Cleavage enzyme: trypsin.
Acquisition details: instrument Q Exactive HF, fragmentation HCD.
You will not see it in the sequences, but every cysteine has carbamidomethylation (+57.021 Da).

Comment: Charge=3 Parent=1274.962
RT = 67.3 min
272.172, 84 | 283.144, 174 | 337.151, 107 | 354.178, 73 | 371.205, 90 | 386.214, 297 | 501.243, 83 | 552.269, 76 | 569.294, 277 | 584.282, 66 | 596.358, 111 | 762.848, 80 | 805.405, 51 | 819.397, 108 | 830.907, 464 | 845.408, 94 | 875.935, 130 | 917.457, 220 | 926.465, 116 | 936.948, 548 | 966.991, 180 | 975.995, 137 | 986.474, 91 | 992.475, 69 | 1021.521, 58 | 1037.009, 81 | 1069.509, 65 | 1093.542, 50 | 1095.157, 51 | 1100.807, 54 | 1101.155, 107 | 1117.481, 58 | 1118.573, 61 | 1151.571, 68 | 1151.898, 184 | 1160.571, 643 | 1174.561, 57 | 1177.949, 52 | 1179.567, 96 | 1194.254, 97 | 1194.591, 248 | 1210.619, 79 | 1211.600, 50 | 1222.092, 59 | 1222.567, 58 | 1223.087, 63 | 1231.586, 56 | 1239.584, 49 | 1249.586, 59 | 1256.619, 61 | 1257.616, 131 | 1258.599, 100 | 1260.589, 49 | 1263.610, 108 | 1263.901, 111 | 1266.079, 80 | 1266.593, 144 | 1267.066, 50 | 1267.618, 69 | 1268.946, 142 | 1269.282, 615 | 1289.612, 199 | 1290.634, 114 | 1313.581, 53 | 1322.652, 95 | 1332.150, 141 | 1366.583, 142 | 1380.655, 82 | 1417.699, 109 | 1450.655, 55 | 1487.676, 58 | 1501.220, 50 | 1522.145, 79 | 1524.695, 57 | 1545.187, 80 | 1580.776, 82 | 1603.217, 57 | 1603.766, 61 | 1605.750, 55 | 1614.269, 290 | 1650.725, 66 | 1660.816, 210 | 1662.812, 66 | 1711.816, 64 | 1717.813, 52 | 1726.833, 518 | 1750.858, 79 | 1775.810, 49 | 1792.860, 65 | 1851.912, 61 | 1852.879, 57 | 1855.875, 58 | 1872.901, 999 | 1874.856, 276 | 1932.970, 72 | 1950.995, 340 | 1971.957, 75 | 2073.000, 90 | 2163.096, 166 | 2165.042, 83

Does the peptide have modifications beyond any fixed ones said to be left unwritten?
Nope.

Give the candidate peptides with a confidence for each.
NQKPKPENQDESELLTVPDGWKEPAFSKEDNPR - near certain, 99%

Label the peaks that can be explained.
y2 = 272.172; b3-NH3 = 354.178; b3 = 371.205; y3 = 386.214; y4 = 501.243; internal PDGWK = 584.282; b5 = 596.358; b13^2+ = 762.848; b7-NH3 = 805.405; b14^2+ = 819.397; y14^2+ = 830.907; y7 = 845.408; b15^2+ = 875.935; b16-H2O^2+ = 917.457; b16^2+ = 926.465; y16^2+ = 936.948; b17-H2O^2+ = 966.991; b17^2+ = 975.995; y17^2+ = 986.474; y8 = 992.475; y18^2+ = 1037.009; y19^2+ = 1093.542; y10 = 1160.571; b10 = 1179.567; y31^3+ = 1194.254; b21-H2O^2+ = 1194.591; b22^2+ = 1267.618; precursor-H2O^3+ = 1268.946; precursor-NH3^3+ = 1269.282; y11 = 1289.612; y23^2+ = 1322.652; b23^2+ = 1332.150; b24^2+ = 1380.655; y12 = 1417.699; y26^2+ = 1501.220; b13 = 1524.695; y13 = 1603.766; y28-NH3^2+ = 1605.750; y28^2+ = 1614.269; y14 = 1660.816; y30-H2O^2+ = 1717.813; y30^2+ = 1726.833; b15 = 1750.858; y15 = 1775.810; b16 = 1851.912; y16-NH3 = 1855.875; y16 = 1872.901; b17-H2O = 1932.970; b17 = 1950.995; y17 = 1971.957; y18 = 2073.000; b19 = 2163.096